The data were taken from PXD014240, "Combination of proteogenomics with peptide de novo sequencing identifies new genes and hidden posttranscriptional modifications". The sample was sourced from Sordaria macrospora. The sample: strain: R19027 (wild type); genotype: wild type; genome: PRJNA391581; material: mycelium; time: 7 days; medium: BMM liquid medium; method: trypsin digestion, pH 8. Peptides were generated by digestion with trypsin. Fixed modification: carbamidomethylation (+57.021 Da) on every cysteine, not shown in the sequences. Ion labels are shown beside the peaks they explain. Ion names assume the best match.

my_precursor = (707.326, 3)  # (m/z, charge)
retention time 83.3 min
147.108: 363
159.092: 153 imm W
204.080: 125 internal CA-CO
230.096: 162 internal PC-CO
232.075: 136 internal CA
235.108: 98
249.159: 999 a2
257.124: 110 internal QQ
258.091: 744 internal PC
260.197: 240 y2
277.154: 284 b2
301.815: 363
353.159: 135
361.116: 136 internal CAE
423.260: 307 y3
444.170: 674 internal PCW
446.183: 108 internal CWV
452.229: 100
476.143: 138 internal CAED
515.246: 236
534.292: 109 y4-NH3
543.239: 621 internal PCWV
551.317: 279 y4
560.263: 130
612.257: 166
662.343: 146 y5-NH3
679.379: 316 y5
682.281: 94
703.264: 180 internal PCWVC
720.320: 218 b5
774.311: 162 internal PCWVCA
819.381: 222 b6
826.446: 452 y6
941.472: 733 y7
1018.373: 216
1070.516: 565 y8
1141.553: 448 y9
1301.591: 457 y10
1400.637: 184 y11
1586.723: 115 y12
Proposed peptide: LYPCWVCAEDFQQYIK, probability 0.99
Modifications: only the fixed ones; Monoisotopic mass: 2118.9543 Da; Intensity explained: 83%; Bond coverage: 12 of 15; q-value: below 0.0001; Protein: Sulfhydryl oxidase (SMACR_03489, A0A8S8ZHV6); Taxon: Sordaria macrospora; Measured neutral mass: 2118.956 Da; Residues the ladder does not order: L1-Y2, P3-C4, I15-K16